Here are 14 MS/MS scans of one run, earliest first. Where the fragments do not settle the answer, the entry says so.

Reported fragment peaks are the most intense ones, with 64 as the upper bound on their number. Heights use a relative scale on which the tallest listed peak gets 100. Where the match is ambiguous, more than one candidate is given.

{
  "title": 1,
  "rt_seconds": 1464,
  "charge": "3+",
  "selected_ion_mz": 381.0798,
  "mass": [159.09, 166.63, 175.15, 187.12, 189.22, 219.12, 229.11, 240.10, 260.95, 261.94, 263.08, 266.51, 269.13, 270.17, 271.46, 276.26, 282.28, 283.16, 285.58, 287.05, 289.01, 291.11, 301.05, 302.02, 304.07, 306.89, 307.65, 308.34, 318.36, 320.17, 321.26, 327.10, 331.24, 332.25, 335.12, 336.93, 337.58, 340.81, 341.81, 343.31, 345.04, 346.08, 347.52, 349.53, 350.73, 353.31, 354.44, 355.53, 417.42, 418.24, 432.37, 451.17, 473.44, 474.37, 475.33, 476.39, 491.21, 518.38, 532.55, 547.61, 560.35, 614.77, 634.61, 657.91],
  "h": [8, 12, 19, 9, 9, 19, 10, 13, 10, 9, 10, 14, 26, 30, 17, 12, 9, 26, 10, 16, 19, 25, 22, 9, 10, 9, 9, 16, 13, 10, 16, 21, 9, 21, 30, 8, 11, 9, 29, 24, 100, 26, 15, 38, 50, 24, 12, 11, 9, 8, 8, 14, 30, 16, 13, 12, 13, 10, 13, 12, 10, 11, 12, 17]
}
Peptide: no reliable match

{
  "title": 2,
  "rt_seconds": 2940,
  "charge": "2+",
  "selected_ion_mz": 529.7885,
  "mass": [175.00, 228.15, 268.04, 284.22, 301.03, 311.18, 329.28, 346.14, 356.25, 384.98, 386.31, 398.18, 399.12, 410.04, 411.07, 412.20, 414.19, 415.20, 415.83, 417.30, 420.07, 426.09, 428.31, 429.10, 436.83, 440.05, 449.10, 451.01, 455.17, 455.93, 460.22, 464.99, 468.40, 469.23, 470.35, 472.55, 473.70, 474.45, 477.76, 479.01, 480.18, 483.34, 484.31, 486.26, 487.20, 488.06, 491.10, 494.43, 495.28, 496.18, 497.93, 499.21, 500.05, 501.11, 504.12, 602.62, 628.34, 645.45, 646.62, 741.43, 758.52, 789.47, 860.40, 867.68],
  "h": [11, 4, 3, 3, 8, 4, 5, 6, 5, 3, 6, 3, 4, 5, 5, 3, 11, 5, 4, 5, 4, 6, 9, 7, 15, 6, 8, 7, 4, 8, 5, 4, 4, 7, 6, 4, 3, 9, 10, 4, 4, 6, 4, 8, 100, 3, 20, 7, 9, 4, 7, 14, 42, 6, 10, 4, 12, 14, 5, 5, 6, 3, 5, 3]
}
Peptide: none found

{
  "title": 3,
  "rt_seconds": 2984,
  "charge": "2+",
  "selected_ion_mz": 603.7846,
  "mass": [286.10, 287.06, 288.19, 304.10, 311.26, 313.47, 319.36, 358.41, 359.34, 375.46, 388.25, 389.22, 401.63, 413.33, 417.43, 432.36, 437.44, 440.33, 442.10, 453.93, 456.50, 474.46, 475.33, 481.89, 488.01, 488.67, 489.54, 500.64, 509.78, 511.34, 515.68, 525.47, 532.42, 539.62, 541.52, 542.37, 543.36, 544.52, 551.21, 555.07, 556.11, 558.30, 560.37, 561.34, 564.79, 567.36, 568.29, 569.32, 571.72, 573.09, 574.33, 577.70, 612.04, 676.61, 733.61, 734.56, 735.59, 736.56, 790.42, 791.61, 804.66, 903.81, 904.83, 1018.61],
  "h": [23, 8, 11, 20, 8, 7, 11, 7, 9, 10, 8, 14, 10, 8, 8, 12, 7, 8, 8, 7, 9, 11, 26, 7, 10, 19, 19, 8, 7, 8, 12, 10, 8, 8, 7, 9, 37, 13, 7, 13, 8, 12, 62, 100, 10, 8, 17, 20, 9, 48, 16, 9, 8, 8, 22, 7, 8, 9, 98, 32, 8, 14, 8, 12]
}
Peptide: TSDIGEESNVR - 80%
Peak annotations: y3 = 388.25, y4 = 475.33, y6 = 733.61, y7 = 790.42, y9 = 1018.61, y9++ = 509.78, b3 = 304.10, b4 = 417.43, b5 = 474.46, b3-H2O = 286.10, a4 = 389.22, y6 isotope = 734.56, y7 isotope = 791.61

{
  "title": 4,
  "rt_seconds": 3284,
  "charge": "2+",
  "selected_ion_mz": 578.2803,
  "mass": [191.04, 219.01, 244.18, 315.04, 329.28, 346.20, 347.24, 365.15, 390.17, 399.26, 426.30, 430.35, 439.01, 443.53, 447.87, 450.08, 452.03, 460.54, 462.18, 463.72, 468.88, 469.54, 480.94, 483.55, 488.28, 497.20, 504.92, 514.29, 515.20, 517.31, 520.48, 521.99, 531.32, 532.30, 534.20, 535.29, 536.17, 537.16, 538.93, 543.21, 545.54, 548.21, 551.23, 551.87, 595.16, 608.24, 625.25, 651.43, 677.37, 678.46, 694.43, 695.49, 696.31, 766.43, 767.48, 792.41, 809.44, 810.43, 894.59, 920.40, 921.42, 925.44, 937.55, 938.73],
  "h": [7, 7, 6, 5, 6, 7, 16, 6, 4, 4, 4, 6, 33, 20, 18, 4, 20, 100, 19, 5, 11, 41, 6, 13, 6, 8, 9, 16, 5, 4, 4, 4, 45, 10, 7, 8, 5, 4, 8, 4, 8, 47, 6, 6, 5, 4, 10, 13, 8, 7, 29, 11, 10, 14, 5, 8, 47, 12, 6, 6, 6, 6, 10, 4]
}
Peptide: not identified

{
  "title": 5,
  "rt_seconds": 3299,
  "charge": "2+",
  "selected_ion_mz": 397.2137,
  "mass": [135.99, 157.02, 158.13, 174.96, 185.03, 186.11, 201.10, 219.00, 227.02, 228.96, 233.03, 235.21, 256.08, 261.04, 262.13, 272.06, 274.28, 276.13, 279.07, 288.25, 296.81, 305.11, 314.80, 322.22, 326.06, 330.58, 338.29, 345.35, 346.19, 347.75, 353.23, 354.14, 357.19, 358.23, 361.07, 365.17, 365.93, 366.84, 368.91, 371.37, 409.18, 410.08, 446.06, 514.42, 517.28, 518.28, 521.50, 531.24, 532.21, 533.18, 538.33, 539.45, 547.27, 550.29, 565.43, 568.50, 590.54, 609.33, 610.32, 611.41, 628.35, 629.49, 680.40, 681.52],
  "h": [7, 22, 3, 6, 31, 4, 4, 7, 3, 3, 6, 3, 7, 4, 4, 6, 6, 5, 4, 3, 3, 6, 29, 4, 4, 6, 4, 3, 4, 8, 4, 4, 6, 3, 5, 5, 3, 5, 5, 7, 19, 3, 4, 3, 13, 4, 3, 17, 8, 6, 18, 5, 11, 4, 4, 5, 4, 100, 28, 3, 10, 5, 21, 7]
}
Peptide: LAAEFSR - 95%
Calculated monoisotopic mass: 792.4130 Da
Intensity explained: 48%
Peak annotations: y1 = 174.96, y2 = 262.13, y3 = 409.18, y4 = 538.33, y5 = 609.33, y6 = 680.40, b2 = 185.03, b3 = 256.08, a2 or y1-H2O = 157.02, y3 isotope = 410.08, y4 isotope = 539.45, y5 isotope = 610.32, y6 isotope = 681.52

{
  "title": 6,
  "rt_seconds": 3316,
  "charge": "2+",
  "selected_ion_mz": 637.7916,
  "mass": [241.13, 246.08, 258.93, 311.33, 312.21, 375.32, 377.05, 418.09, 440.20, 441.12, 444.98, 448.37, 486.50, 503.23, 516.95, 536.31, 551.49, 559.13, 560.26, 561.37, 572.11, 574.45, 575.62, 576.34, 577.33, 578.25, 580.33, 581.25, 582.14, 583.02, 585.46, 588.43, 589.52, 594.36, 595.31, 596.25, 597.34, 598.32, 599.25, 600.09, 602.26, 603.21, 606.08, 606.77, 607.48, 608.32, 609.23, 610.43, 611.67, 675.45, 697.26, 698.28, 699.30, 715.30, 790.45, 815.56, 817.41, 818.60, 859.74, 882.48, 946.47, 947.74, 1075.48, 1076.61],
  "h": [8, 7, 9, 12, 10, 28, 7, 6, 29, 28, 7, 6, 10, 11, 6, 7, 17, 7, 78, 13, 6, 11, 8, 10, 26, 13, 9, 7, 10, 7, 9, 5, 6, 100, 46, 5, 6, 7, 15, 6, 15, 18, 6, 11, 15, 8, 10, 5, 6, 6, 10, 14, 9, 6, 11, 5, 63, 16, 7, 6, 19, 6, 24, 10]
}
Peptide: QAEEWAGQAER - 98%
Calculated monoisotopic mass: 1273.5687 Da
Intensity explained: 35%
Peak annotations: y3 = 375.32, y4 = 503.23, y5 = 560.26, y7 = 817.41, y8 = 946.47, y9 = 1075.48, b6 = 715.30, b4-H2O = 440.20, b6-H2O = 697.26, b6-NH3 = 698.28, b8-H2O = 882.48, y5 isotope = 561.37, y7 isotope = 818.60, y9 isotope = 1076.61

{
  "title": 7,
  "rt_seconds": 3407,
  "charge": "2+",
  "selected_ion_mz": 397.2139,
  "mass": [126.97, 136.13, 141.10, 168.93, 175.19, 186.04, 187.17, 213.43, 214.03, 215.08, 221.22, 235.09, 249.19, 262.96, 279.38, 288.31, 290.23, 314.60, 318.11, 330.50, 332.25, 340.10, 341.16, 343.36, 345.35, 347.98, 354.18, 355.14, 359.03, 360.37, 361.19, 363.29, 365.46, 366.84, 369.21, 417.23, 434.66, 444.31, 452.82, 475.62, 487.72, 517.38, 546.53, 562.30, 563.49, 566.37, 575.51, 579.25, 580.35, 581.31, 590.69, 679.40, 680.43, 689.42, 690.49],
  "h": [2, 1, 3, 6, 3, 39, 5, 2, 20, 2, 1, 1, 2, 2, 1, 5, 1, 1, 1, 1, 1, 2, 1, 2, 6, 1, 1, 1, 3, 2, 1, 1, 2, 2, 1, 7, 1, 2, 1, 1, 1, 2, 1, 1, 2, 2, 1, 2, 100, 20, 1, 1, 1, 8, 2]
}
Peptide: LVFDSGR - 80%
Peak annotations: y1 = 175.19, y2-H2O = 214.03, y4-NH3 = 417.23

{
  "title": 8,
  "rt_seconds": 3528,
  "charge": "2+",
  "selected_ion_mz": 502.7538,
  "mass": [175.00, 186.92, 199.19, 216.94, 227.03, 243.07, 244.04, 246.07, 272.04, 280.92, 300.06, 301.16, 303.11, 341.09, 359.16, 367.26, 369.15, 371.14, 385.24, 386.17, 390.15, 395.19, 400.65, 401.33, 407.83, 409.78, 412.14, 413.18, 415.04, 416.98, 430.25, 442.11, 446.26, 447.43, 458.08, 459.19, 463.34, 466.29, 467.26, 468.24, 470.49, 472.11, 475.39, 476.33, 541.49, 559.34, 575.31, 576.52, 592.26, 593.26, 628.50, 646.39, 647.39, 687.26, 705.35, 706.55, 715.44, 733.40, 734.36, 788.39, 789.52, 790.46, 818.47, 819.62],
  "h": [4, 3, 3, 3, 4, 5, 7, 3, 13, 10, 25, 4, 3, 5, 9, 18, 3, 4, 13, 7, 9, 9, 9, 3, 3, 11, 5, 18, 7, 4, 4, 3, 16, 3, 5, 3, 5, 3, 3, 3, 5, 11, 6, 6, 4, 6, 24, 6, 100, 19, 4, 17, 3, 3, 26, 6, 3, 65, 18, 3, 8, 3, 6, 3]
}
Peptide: DGVSAESIAR - 95%
Calculated monoisotopic mass: 1003.4934 Da
Intensity explained: 34%
Peak annotations: y2 = 246.07, y4 = 446.26, y5 = 575.31, y6 = 646.39, y7 = 733.40, y7++ = 367.26, b3 = 272.04, b5 = 430.25, b6 = 559.34, y7-H2O = 715.44, b5-H2O = 412.14, a3 = 244.04, b4 or y3 = 359.16, y4 isotope = 447.43, y6 isotope = 647.39, y7 isotope = 734.36

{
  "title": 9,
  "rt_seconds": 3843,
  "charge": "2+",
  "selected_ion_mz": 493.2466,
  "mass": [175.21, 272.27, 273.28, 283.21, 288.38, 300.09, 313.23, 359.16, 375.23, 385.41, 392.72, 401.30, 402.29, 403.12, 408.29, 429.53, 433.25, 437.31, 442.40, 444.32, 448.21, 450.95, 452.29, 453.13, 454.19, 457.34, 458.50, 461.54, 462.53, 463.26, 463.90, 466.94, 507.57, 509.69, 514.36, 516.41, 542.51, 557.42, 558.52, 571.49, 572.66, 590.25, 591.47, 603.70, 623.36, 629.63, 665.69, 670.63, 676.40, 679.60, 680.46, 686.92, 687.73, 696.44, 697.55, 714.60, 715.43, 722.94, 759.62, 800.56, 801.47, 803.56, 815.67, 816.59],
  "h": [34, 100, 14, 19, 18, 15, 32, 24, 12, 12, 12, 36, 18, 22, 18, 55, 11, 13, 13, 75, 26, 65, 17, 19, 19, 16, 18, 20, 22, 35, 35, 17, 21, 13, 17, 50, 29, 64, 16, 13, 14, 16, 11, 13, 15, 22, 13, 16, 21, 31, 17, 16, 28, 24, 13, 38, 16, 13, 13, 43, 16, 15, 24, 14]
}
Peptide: GQGWIGDPR - 55%
Peak annotations: y1 = 175.21, y2 = 272.27, y4 = 444.32, y5 = 557.42, y7 = 800.56, b7-H2O = 696.44, y5 isotope = 558.52, b7-H2O isotope = 697.55, y7 isotope = 801.47

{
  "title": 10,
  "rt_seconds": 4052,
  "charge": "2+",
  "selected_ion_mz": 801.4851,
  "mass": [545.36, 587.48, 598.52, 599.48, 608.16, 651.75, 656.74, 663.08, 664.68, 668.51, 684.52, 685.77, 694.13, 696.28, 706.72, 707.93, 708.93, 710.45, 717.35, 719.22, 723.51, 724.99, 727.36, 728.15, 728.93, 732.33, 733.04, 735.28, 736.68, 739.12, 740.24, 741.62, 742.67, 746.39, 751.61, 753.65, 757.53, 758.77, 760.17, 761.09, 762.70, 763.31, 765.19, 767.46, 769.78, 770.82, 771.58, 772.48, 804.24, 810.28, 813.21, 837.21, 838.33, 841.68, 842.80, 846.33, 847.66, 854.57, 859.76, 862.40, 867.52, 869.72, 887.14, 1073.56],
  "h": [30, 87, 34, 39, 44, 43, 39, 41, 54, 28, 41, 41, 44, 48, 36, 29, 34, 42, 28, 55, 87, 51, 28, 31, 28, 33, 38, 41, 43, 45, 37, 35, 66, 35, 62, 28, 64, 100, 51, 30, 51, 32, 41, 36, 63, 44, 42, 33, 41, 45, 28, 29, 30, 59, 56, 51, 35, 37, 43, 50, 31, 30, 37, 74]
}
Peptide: no peptide assigned

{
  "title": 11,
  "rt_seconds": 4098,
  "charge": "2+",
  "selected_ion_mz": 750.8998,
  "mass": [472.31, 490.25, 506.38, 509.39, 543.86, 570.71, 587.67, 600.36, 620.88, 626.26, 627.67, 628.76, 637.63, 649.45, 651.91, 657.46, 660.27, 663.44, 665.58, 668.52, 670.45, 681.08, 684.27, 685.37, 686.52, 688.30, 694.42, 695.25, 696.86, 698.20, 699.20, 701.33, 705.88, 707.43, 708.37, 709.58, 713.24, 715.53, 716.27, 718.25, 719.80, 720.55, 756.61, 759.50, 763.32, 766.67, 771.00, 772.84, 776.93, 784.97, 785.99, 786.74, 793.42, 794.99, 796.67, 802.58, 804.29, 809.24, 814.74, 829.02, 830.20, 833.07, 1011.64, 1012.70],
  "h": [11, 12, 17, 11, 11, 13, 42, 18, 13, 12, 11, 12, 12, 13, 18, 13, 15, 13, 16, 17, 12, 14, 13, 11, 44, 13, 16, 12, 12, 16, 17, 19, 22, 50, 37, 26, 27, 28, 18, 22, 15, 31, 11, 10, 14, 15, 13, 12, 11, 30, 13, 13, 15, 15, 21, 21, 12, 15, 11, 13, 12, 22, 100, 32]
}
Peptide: VSSSEPEVVTTIPR - 70%
Peak annotations: y5 = 587.67, y6 = 686.52, y9 = 1011.64, b5 = 490.25, b7 = 716.27, b5-H2O = 472.31, y9 isotope = 1012.70

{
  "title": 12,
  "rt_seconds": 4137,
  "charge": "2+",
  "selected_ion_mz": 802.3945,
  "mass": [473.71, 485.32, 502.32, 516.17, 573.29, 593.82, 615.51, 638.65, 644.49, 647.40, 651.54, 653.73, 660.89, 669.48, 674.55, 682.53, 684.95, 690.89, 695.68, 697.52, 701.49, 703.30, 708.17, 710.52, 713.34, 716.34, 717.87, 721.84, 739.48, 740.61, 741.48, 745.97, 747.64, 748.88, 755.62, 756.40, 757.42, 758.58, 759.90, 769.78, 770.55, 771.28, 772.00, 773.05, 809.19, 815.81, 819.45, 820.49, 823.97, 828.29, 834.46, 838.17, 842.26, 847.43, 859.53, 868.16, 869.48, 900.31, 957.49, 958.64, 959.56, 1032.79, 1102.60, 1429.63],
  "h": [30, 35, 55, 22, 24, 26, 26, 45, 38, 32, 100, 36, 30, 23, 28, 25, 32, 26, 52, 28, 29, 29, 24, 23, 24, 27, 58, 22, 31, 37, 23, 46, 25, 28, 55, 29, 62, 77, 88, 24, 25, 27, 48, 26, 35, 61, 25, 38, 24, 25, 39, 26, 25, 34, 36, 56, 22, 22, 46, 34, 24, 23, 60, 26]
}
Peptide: (ac)-MESTRAELAAPTER - 95%
Calculated monoisotopic mass: 1602.7672 Da
Intensity explained: 26%
Peak annotations: y4 = 502.32, y5 = 573.29, y6 = 644.49, y7 = 757.42, y9 = 957.49, y12++ = 651.54, b5 = 647.40, b7 = 847.43, b10 = 1102.60, b13 = 1429.63, y8-NH3 = 869.48, b6-NH3 = 701.49, a7 = 819.45, y9 isotope = 958.64

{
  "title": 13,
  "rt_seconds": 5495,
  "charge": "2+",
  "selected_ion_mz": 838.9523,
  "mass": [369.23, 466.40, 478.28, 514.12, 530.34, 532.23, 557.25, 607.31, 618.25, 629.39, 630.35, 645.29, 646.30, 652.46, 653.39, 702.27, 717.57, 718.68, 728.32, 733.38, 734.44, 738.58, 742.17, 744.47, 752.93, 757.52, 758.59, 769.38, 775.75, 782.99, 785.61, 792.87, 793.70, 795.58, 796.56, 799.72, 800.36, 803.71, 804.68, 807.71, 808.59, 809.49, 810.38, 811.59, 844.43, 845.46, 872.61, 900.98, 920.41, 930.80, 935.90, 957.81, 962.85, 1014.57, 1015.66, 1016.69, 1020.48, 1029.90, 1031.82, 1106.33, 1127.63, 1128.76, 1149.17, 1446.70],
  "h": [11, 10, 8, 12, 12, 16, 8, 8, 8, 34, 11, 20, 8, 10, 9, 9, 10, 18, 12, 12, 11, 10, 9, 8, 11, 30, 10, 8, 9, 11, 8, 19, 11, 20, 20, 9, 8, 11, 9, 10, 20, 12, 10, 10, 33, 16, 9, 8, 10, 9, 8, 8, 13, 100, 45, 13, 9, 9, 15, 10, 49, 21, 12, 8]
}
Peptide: EGYSIIGLSQGNLIGR - 90%
Calculated monoisotopic mass: 1675.8893 Da
Intensity explained: 43%
Peak annotations: y6 = 629.39, y7 = 757.52, y8 = 844.43, y10 = 1014.57, y11 = 1127.63, b9 = 920.41, b5-H2O = 532.23, b6-H2O = 645.29, b7-H2O = 702.27, y6 isotope = 630.35, y7 isotope = 758.59, y8 isotope = 845.46, y10 isotope = 1015.66, y11 isotope = 1128.76

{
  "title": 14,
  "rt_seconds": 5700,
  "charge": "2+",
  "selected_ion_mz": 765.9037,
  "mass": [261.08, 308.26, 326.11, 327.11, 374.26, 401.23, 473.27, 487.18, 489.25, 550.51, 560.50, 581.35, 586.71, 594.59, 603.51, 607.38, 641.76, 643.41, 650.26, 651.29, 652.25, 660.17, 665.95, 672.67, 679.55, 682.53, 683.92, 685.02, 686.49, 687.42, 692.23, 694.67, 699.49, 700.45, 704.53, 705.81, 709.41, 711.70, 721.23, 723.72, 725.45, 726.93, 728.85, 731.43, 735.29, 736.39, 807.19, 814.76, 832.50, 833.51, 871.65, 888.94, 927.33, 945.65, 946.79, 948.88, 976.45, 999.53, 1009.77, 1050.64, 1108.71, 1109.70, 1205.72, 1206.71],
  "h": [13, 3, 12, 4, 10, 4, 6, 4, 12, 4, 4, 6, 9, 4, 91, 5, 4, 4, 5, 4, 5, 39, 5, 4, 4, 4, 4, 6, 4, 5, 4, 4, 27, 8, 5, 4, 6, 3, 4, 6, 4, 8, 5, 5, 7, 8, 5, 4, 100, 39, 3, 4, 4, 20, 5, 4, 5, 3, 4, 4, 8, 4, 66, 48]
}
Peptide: DPLPYLPQGFVER - 95%
Calculated monoisotopic mass: 1529.7878 Da
Intensity explained: 66%
Peak annotations: y4 = 550.51, y5 = 607.38, y7 = 832.50, y8 = 945.65, y9 = 1108.71, y10 = 1205.72, y10++ = 603.51, y11++ = 660.17, b3 = 326.11, b6 = 699.49, b3-H2O = 308.26, b6 isotope = 700.45, y7 isotope = 833.51, y8 isotope = 946.79, y9 isotope = 1109.70, y10 isotope = 1206.71

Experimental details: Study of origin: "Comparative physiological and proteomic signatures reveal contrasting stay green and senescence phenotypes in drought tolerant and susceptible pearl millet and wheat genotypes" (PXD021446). Organisms in this study: Triticum aestivum and [Pennisetum] glaucum subsp. monodii. SDS/phenol protein extraction, SDS-PAGE pre-fractionation, in-gel trypsin digestion; 1 µg peptides on EASY-Spray C18 50 cm column, 90 min gradient, nESI-MS/MS on LTQ Orbitrap Elite, top-20 CID data-dependent acquisition; NSAF label-free quantification. The sample: extract: total protein, SDS-PAGE pre-fractionated, in-gel tryptic digest. Digestion was done with trypsin. The spectra come from LTQ Orbitrap Elite, and fragmentation was by CID. Fragment masses are of low resolution, good to about 0.5 m/z.